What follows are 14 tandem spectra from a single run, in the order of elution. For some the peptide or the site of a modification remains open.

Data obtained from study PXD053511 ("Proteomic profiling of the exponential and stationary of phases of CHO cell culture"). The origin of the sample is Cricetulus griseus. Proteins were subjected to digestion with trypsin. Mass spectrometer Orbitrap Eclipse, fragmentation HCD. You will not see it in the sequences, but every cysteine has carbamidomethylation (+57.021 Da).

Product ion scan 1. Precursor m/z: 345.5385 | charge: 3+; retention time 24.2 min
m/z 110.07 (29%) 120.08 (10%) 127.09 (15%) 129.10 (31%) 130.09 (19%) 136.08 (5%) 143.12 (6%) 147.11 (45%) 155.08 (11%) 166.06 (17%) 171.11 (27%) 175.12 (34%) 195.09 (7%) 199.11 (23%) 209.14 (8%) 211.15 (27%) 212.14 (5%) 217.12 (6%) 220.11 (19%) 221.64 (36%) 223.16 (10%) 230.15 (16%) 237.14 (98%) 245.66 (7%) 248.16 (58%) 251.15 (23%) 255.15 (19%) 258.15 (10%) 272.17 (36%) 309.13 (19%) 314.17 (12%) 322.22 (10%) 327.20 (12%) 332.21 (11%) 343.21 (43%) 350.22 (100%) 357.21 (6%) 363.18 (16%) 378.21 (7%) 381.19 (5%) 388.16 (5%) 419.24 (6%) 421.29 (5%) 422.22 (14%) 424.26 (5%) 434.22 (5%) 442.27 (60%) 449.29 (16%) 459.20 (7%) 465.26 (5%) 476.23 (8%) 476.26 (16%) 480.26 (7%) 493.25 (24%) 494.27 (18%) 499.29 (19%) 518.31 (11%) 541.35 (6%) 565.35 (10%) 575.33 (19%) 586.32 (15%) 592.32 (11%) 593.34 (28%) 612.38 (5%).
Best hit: VHLVSGPPTK (prob. 99%)
Theoretical neutral mass: 1033.5920 Da; Mass error: +1.6 ppm; Share of listed intensity explained: 58%
Peak identities: {"147.11": "y1", "248.16": "y2", "221.64": "y4 2+", "499.29": "y5", "586.32": "y6", "237.14": "b2", "350.22": "b3", "449.29": "b4", "593.34": "b6", "129.10": "y1-H2O", "130.09": "y1-NH3", "230.15": "y2-H2O", "327.20": "y3-H2O", "424.26": "y4-H2O", "332.21": "b3-H2O", "518.31": "b5-H2O", "575.33": "b6-H2O", "209.14": "a2", "322.22": "a3", "421.29": "a4", "565.35": "a6", "127.09": "internal GP-CO", "155.08": "internal GP", "171.11": "internal PT-CO", "199.11": "internal PT", "223.16": "internal HL-CO", "251.15": "internal HL", "357.21": "internal LVSG", "110.07": "Imm-H"}
Looks chimeric with: NGHLAVVAPR [z=3] - y1 175.12, y2 272.17, b3 309.13, y3 343.21, b4 422.22, b5 493.25, y5 541.35, b6 592.32, y6 612.38

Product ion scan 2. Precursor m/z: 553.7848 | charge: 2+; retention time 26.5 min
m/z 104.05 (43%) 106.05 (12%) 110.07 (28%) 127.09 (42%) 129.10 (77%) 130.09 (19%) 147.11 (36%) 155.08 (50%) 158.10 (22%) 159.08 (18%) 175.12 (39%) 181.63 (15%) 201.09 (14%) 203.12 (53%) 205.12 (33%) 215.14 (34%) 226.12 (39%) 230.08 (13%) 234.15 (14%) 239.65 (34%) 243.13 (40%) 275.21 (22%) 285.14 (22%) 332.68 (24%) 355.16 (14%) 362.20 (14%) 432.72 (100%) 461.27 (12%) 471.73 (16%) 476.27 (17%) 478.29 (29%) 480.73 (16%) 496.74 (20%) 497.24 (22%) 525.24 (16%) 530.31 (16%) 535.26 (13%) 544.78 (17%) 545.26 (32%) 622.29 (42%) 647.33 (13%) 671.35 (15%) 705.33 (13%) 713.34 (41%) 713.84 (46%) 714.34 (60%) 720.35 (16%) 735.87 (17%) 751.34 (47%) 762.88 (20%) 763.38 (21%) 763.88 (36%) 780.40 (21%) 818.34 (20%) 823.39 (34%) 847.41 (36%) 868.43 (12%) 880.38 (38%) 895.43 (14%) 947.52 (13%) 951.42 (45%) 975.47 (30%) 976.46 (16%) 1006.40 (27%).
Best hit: LEAEADRFR (prob. 99%)
Theoretical neutral mass: 1105.5516 Da; Mass error: +3.1 ppm; Share of listed intensity explained: 21%
Peak identities: {"175.12": "y1", "478.29": "y3", "332.68": "y5 2+", "432.72": "y7 2+", "497.24": "y8 2+", "243.13": "b2", "647.33": "y5-NH3", "847.41": "y7-NH3", "975.47": "y8-H2O", "215.14": "a2", "544.78": "p-H2O 2+"}
Looks chimeric with: GPAEESSSWR [z=2] - b2 155.08, b3 226.12, b4 355.16, y4 535.26, y5 622.29, y6 751.34, y7 880.38, y8 951.42

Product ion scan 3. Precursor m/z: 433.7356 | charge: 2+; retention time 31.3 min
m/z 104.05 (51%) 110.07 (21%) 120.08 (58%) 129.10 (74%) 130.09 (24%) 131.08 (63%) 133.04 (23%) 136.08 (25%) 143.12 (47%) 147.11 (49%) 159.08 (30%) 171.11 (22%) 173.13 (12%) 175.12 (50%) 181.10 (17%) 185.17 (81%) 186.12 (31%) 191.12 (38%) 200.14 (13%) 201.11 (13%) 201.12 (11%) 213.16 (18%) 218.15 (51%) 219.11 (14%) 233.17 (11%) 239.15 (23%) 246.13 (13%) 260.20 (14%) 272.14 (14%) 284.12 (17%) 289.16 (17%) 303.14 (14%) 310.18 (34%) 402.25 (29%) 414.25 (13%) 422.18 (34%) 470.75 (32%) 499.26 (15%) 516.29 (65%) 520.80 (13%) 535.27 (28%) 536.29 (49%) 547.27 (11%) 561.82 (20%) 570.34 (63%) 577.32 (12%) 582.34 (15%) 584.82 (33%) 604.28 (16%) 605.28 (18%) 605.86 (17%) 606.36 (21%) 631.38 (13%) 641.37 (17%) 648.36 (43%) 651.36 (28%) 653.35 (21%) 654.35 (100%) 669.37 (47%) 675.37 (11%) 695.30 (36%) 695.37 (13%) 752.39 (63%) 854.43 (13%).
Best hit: AFASTLEK (prob. 70%); alternatively NVYTEIK (prob. 15%)
Different peptides fit this precursor.
Peak identities (top candidate): {"147.11": "y1", "577.32": "y5", "289.16": "y5 2+", "648.36": "y6", "219.11": "b2", "129.10": "y1-H2O", "130.09": "y1-NH3", "191.12": "a2", "120.08": "Imm-F"}

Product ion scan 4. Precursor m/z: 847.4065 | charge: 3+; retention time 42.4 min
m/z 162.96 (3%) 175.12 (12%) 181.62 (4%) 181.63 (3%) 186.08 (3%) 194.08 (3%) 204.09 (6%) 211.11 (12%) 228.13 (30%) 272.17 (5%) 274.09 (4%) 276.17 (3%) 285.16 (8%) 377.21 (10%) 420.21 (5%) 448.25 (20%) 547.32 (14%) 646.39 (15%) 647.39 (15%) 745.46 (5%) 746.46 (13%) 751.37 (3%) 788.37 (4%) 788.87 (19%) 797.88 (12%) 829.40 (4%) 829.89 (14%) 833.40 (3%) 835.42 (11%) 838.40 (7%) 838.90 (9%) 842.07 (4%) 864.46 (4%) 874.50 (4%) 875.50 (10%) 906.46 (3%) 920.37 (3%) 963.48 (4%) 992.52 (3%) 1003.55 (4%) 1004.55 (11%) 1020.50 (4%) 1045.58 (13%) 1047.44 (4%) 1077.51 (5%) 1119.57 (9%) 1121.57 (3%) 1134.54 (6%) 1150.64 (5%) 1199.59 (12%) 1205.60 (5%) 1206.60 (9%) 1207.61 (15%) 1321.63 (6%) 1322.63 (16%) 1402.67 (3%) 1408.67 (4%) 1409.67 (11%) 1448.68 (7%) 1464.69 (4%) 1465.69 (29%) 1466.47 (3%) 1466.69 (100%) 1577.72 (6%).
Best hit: ASGLEGHVLQEGNNGGGGAGSTGLGSEK (prob. 90%)
Theoretical neutral mass: 2539.1899 Da; Mass error: +3.1 ppm; Share of listed intensity explained: 10%
Peak identities: {"420.21": "y4", "835.42": "y9", "906.46": "y10", "963.48": "y11", "1020.50": "y12", "1077.51": "y13", "1134.54": "y14", "751.37": "b8", "864.46": "b9", "992.52": "b10", "1121.57": "b11", "1577.72": "b17"}
Looks chimeric with: VQGSDSDEEVVVATTR [z=2] - y1 175.12, b2 228.13, y2 276.17, b3 285.16, y3 377.21, y4 448.25, y5 547.32, y6 646.39, y7 745.46, y8 874.50, y9 1003.55, y11 1205.60, y14 1464.69

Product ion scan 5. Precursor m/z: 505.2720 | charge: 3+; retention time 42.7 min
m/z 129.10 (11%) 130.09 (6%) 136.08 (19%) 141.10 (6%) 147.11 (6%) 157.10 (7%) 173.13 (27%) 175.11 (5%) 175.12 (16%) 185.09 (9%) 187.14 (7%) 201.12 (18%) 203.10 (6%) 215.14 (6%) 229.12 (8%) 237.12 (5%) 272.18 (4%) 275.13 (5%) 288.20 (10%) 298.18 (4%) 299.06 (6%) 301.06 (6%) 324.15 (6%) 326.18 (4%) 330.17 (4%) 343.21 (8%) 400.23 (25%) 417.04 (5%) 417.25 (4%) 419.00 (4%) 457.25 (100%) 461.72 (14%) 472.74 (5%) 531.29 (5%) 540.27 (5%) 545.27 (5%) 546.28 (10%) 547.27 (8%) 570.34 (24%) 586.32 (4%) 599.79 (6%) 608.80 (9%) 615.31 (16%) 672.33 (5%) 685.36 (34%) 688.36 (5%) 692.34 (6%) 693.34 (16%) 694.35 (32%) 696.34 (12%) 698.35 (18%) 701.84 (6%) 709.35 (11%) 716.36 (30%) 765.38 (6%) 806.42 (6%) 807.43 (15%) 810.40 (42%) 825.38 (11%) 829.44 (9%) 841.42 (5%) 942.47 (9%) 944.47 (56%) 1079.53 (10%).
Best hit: LRDTETLDLGGPAR (prob. 99%)
Theoretical neutral mass: 1512.7896 Da; Mass error: +3.0 ppm; Share of listed intensity explained: 48%
Peak identities: {"175.12": "y1", "343.21": "y3", "400.23": "y4", "457.25": "y5", "570.34": "y6", "685.36": "y7", "615.31": "b5", "716.36": "b6", "829.44": "b7", "944.47": "b8", "472.74": "b8 2+", "326.18": "y3-NH3", "698.35": "b6-H2O", "688.36": "a6", "187.14": "internal TL-CO", "201.12": "internal LD-CO", "215.14": "internal TL", "229.12": "internal LD", "330.17": "internal TLD"}

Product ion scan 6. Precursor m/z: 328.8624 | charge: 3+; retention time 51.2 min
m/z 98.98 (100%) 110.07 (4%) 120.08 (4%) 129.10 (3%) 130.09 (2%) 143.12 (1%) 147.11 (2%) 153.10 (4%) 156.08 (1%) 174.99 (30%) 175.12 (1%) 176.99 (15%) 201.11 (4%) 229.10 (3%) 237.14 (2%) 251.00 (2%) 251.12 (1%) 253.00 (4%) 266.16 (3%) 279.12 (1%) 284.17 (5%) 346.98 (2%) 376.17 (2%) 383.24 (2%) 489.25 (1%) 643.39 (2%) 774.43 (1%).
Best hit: IPMFIVHK (prob. 90%)
Theoretical neutral mass: 983.5626 Da; Mass error: +2.8 ppm; Share of listed intensity explained: 14%
Peak identities: {"147.11": "y1", "284.17": "y2", "383.24": "y3", "643.39": "y5", "774.43": "y6", "489.25": "b4", "129.10": "y1-H2O", "130.09": "y1-NH3", "266.16": "y2-H2O", "110.07": "Imm-H", "120.08": "Imm-F"}

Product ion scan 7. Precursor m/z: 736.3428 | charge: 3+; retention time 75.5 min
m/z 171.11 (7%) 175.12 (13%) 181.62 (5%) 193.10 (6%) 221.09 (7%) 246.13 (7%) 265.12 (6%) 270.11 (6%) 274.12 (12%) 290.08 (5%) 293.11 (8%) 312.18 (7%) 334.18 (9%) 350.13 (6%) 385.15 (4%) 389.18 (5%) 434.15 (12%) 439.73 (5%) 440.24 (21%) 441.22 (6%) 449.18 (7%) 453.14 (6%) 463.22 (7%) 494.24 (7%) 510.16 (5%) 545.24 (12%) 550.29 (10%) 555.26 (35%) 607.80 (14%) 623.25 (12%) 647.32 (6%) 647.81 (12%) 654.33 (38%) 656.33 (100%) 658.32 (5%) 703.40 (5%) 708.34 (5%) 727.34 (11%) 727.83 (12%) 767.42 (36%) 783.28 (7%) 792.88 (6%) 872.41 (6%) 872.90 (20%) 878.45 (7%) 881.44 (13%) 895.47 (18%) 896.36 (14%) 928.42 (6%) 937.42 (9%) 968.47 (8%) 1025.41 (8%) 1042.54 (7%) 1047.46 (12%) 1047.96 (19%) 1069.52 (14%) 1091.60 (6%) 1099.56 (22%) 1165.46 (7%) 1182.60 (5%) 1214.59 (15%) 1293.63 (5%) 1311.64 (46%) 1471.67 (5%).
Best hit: HEQVENCQLTSPFEDVFK (prob. 90%)
Theoretical neutral mass: 2206.0001 Da; Mass error: +2.9 ppm; Share of listed intensity explained: 14%
Peak identities: {"881.44": "y7", "441.22": "y7 2+", "968.47": "y8", "1069.52": "y9", "1182.60": "y10", "494.24": "b4", "449.18": "b7 2+", "1025.41": "b8", "246.13": "y4-NH3 2+", "1293.63": "y11-NH3", "647.32": "y11-NH3 2+", "727.34": "y12-NH3 2+", "727.83": "y12-NH3 2+ isotope"}
Looks chimeric with: IGYECLCPNGFQLVDQHR [z=3] - b2 171.11, y1 175.12, y2 312.18, b3 334.18, y3 440.24, b4 463.22, y4 555.26, b5 623.25, y5 654.33, y6 767.42, y7 895.47, b7 896.36, y8 1042.54, y9 1099.56

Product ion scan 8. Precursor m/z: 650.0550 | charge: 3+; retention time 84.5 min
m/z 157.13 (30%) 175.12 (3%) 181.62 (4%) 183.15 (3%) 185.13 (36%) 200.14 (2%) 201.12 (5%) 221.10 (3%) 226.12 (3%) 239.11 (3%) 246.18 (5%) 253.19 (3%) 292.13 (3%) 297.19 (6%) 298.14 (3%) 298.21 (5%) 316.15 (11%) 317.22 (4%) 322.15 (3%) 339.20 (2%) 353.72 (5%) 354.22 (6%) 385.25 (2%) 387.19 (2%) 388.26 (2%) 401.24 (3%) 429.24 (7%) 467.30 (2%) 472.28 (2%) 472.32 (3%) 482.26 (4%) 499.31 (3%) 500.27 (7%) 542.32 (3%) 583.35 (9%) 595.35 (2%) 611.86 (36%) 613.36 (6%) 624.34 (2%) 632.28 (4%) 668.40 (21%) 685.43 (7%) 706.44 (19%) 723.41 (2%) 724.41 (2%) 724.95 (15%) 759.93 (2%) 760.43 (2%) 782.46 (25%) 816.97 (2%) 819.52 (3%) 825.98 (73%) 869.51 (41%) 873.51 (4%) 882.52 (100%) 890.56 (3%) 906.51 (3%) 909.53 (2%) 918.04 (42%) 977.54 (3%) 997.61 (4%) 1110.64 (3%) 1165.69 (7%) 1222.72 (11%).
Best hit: LALSDLLGPAKPSPSLAAVK (prob. 99%)
Theoretical neutral mass: 1947.1405 Da; Mass error: +1.4 ppm; Share of listed intensity explained: 86%
Peak identities: {"246.18": "y2", "317.22": "y3", "388.26": "y4", "685.43": "y7", "869.51": "y9", "997.61": "y10", "499.31": "y10 2+", "1165.69": "y12", "583.35": "y12 2+", "1222.72": "y13", "611.86": "y13 2+", "668.40": "y14 2+", "724.95": "y15 2+", "782.46": "y16 2+", "825.98": "y17 2+", "882.52": "y18 2+", "918.04": "y19 2+", "185.13": "b2", "298.21": "b3", "385.25": "b4", "500.27": "b5", "613.36": "b6", "724.41": "b15 2+", "816.97": "y17-H2O 2+", "873.51": "y18-H2O 2+", "909.53": "y19-NH3 2+", "482.26": "b5-H2O", "595.35": "b6-H2O", "157.13": "a2", "472.28": "a5", "200.14": "internal AK", "201.12": "internal LS", "226.12": "internal GPA", "297.19": "internal PAK", "298.14": "internal LSD-H2O", "316.15": "internal LSD", "339.20": "internal LGPA", "354.22": "internal GPAK", "387.19": "internal ALSD", "429.24": "internal LSDL"}

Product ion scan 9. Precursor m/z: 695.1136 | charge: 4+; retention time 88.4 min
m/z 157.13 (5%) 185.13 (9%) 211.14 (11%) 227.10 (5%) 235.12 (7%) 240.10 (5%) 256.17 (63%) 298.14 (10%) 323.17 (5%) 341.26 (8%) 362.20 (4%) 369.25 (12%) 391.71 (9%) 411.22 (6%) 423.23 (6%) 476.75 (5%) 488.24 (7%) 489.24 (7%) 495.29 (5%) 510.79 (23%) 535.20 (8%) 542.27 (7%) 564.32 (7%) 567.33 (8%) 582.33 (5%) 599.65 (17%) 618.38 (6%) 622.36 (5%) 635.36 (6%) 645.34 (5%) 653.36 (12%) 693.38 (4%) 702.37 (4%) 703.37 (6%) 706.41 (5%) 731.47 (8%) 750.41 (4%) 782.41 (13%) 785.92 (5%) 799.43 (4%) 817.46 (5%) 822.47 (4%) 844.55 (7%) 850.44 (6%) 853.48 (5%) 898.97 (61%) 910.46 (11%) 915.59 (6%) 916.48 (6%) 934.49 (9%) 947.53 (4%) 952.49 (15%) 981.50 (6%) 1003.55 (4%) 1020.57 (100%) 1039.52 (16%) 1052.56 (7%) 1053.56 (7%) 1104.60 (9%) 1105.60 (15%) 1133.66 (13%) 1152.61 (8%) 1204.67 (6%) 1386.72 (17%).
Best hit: LPAAAASAEQAPEALPHLSPEALGYFR (prob. 99%)
Theoretical neutral mass: 2776.4184 Da; Mass error: +2.5 ppm; Share of listed intensity explained: 38%
Peak identities: {"542.27": "y4", "952.49": "y8", "476.75": "y8 2+", "1039.52": "y9", "1152.61": "y10", "645.34": "y11 2+", "1386.72": "y12", "750.41": "y13 2+", "785.92": "y14 2+", "850.44": "y15 2+", "898.97": "y16 2+", "599.65": "y16 3+", "934.49": "y17 2+", "211.14": "b2", "495.29": "b6", "582.33": "b7", "653.36": "b8", "782.41": "b9", "910.46": "b10", "981.50": "b11", "564.32": "b7-H2O", "635.36": "b8-H2O", "298.14": "internal APE", "411.22": "internal PEAL"}
Looks chimeric with: AAILPTSIFLTNK [z=2] - b3 256.17, y3 362.20, b4 369.25, y5 622.36, y7 822.47, y9 1020.57, y10 1133.66

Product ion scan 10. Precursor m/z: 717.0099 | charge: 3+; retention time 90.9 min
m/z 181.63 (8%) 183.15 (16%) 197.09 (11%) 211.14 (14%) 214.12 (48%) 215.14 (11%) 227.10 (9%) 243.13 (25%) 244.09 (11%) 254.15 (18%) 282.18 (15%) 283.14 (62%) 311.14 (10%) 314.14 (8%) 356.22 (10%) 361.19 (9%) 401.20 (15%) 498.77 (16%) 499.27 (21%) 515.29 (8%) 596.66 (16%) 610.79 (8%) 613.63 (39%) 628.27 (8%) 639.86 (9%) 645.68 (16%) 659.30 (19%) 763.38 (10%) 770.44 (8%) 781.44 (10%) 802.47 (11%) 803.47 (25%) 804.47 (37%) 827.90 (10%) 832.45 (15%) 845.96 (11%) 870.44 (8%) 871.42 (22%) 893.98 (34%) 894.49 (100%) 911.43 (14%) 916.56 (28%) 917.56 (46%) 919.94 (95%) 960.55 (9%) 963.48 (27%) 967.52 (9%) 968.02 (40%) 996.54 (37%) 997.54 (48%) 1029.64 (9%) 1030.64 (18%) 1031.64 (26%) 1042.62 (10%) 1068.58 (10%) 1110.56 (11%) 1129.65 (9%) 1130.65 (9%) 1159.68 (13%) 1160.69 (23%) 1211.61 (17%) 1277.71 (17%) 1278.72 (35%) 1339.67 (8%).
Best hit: FYPSEWQTFMDSLQNKK (prob. 99%)
Theoretical neutral mass: 2147.9986 Da; Mass error: +4.3 ppm; Share of listed intensity explained: 25%
Peak identities: {"832.45": "y7", "1110.56": "y9", "1211.61": "y10", "1339.67": "y11", "763.38": "y12 2+", "827.90": "y13 2+", "871.42": "y14 2+", "919.94": "y15 2+", "613.63": "y15 3+", "311.14": "b2", "911.43": "y15-NH3 2+", "283.14": "a2", "314.14": "internal PSE", "628.27": "internal PSEWQ"}
Looks chimeric with: NETSLNPLPLAPEEGNPLLK [z=3] - b2 244.09, b6 659.30, y7 770.44, y9 996.54, y12 1277.71

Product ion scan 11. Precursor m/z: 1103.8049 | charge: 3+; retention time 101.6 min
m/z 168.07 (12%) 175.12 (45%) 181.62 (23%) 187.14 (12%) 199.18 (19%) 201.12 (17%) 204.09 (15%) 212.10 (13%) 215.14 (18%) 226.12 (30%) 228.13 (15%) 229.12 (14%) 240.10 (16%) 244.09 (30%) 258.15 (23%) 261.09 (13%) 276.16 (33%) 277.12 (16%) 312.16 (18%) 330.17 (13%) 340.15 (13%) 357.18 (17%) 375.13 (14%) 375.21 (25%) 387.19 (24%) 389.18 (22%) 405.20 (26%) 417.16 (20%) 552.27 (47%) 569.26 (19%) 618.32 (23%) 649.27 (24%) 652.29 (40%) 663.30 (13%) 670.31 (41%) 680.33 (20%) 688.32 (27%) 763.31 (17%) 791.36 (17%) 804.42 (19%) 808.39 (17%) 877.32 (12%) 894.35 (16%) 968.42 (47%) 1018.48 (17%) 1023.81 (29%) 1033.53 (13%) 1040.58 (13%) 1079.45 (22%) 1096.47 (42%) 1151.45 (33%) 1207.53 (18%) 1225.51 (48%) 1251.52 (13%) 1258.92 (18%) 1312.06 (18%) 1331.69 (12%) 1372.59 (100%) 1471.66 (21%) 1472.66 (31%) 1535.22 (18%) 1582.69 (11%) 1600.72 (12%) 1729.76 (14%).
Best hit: ELDQTTPQYMENMEQVFEQCQQFEEK (prob. 90%)
Theoretical neutral mass: 3308.3948 Da; Mass error: -0.6 ppm; Share of listed intensity explained: 66%
Peak identities: {"276.16": "y2", "405.20": "y3", "552.27": "y4", "680.33": "y5", "808.39": "y6", "968.42": "y7", "1096.47": "y8", "1225.51": "y9", "1372.59": "y10", "1471.66": "y11", "688.32": "b6", "1207.53": "b10", "258.15": "y2-H2O", "387.19": "y3-H2O", "663.30": "y5-NH3", "791.36": "y6-NH3", "1079.45": "y8-NH3", "1582.69": "y12-NH3", "340.15": "b3-H2O", "569.26": "b5-H2O", "670.31": "b6-H2O", "215.14": "a2", "330.17": "a3", "201.12": "internal LD-CO", "226.12": "internal PQ", "228.13": "internal QV", "229.12": "internal LD", "244.09": "internal DQ", "261.09": "internal ME", "277.12": "internal FE", "357.18": "internal LDQ", "375.13": "internal MEN", "375.21": "internal QVF", "389.18": "internal PQY", "417.16": "internal QCQ", "649.27": "internal PQYME", "763.31": "internal PQYMEN", "1472.66": "y11 isotope"}

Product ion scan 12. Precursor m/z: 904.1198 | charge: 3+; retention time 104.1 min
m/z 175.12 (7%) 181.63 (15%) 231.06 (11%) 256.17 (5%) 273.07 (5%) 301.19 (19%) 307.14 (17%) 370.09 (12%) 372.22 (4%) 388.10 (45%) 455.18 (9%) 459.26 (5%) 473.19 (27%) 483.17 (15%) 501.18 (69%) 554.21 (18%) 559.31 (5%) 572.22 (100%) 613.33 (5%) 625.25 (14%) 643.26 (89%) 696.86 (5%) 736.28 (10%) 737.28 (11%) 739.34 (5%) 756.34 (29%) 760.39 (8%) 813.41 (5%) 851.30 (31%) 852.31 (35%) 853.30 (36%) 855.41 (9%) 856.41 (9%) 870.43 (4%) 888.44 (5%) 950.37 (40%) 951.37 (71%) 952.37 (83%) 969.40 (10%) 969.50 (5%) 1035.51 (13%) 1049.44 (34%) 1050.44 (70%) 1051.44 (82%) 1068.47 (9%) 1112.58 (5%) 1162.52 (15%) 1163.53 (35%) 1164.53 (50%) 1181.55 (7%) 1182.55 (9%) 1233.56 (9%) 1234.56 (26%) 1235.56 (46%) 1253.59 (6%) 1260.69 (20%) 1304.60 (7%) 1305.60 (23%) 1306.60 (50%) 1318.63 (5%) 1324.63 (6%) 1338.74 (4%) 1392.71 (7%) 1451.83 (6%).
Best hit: VAAENSAGIGVFSDPFLFQTAESAPGK (prob. 90%)
Theoretical neutral mass: 2709.3286 Da; Mass error: +3.3 ppm; Share of listed intensity explained: 6%
Peak identities: {"301.19": "y3", "372.22": "y4", "459.26": "y5", "760.39": "y8", "888.44": "y9", "1035.51": "y10", "1392.71": "y13", "696.86": "y13 2+", "813.41": "b9", "870.43": "b10", "969.50": "b11", "1318.63": "b14"}
Looks chimeric with: SLVHAGVPTSYLLIPAASYVLPEVSK [z=3] - y5 559.31, b11 1112.58, y12 1260.69, b13 1338.74, b14 1451.83

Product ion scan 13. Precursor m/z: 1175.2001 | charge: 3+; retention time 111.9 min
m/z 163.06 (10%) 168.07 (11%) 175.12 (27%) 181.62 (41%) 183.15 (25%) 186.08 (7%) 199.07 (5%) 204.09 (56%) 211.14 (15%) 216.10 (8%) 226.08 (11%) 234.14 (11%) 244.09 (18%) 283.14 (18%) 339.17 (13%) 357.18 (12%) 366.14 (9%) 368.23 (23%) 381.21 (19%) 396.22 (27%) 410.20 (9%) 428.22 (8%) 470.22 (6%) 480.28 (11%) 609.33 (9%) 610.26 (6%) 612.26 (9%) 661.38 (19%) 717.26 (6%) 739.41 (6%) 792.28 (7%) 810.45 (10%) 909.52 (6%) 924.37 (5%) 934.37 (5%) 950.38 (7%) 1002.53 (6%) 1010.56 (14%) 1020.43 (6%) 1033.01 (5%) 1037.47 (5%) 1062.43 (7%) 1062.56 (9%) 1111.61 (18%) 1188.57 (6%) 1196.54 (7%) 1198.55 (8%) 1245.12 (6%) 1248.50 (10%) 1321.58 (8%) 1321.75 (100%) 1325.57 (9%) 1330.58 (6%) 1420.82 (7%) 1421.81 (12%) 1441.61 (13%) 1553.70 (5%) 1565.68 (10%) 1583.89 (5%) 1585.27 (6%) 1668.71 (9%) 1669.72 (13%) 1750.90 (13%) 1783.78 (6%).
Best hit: GGAPIPGGSGSCSLMQADVLDLDEDEDDLEVFSK (prob. 90%)
Theoretical neutral mass: 3522.5654 Da; Mass error: +3.7 ppm; Share of listed intensity explained: 20%
Peak identities: {"234.14": "y2", "381.21": "y3", "480.28": "y4", "609.33": "y5", "1196.54": "y10", "1325.57": "y11", "1668.71": "y14", "283.14": "b4", "396.22": "b5", "1198.55": "b14", "368.23": "a5", "1669.72": "y14 isotope"}
Looks chimeric with: ENLASDMYLISQMDSDQYVPITTVANLDHIK [z=3] - b2 244.09, b3 357.18, b4 428.22, y6 739.41, y7 810.45, y8 909.52, b8 924.37, y9 1010.56, b9 1037.47, y10 1111.61, y12 1321.75, y13 1420.82, y14 1583.89

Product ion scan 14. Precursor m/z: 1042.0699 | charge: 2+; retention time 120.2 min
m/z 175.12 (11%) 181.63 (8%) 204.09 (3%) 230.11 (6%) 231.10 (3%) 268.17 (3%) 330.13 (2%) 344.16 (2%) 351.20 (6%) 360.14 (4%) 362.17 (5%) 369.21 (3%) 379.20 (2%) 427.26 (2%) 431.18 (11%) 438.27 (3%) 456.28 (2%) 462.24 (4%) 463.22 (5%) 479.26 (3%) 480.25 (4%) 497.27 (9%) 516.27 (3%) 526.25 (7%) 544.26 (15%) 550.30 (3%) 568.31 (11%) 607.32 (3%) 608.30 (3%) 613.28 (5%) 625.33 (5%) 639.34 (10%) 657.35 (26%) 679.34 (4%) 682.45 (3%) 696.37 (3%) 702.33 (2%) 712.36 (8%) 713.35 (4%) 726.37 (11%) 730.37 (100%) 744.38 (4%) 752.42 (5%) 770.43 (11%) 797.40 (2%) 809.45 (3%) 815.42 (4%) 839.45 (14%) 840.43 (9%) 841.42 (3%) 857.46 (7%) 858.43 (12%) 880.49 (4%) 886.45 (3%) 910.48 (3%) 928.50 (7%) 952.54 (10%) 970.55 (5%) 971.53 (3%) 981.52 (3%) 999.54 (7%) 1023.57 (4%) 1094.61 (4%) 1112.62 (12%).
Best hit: TEEAILISLAALQPGLTQAGS (prob. 99%)
Theoretical neutral mass: 2082.1208 Da; Mass error: +2.1 ppm; Share of listed intensity explained: 71%
Peak identities: {"362.17": "y4", "463.22": "y5", "730.37": "y8", "858.43": "y9", "231.10": "b2", "360.14": "b3", "431.18": "b4", "544.26": "b5", "657.35": "b6", "770.43": "b7", "857.46": "b8", "970.55": "b9", "1112.62": "b11", "344.16": "y4-H2O", "712.36": "y8-H2O", "713.35": "y8-NH3", "840.43": "y9-H2O", "526.25": "b5-H2O", "639.34": "b6-H2O", "752.42": "b7-H2O", "839.45": "b8-H2O", "952.54": "b9-H2O", "1023.57": "b10-H2O", "1094.61": "b11-H2O", "516.27": "a5", "230.11": "internal TQ", "268.17": "internal PGL", "330.13": "internal EEA", "369.21": "internal PGLT", "427.26": "internal EAIL", "497.27": "internal PGLTQ", "568.31": "internal PGLTQA"}